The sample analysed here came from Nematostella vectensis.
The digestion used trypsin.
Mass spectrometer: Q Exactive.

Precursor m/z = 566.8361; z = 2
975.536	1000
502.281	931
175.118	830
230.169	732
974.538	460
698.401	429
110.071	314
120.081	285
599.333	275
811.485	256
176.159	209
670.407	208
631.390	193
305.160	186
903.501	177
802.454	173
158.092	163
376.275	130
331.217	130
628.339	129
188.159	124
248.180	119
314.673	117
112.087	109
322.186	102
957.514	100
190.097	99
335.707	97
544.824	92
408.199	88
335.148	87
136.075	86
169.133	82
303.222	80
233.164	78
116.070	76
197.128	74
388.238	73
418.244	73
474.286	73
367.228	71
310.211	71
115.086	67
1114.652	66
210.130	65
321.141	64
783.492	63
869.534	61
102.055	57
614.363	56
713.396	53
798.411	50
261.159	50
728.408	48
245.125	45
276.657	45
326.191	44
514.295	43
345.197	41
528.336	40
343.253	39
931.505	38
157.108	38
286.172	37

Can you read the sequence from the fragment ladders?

The precursor's neutral mass is 1131.658 Da, given m/z 566.8361 and charge 2+.

y series | from C-terminus | start H2O + H+ (19.018):
y1 175.118: +156.100 = R
y2 322.186: +147.068 = F
y ion 631.390: +309.204 = an unresolved gap
y ion 802.454: +171.064 = perhaps G + N (order unknown)
Step from the final y ion to the whole peptide (MH+): 330.21 = T with the terminal +229.16

Here is the b series, read from the N-terminus and starting from a proton (1.007):
b1 331.217: +330.210 = T with the terminal +229.16
b2 388.238: +57.021 = G
b3 502.281: +114.043 = N
b4 599.333: +97.052 = P
b5 698.401: +99.068 = V
b6 811.485: +113.084 = L/I
Interval from the last b ion to the full peptide (MH+ less H2O): 303.17 = perhaps F + R (order unknown)

(+229.16)-TGNPVLFR is the matched peptide, and its calculated mass is 1131.660 Da. Note that the steps do not separate L from I.

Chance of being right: 99%
Assigned peaks: 502.281 = b3 | 175.118 = y1 | 230.169 = whole tag | 698.401 = b5 | 120.081 = immonium F | 599.333 = b4 | 811.485 = b6 | 670.407 = a5 | 631.390 = y5 | 305.160 = y2-NH3 | 802.454 = y7 | 158.092 = y1-NH3 | 331.217 = b1 | 112.087 = immonium R-NH3 | 322.186 = y2 | 169.133 = internal-PV-CO | 303.222 = a1 | 233.164 = internal-LF-CO | 197.128 = internal-PV | 388.238 = b2 | 418.244 = y3-NH3 | 474.286 = a3 | 310.211 = internal-PVL | 783.492 = a6 | 614.363 = y5-NH3 | 261.159 = internal-LF | 728.408 = y6-NH3 | 157.108 = y1-H2O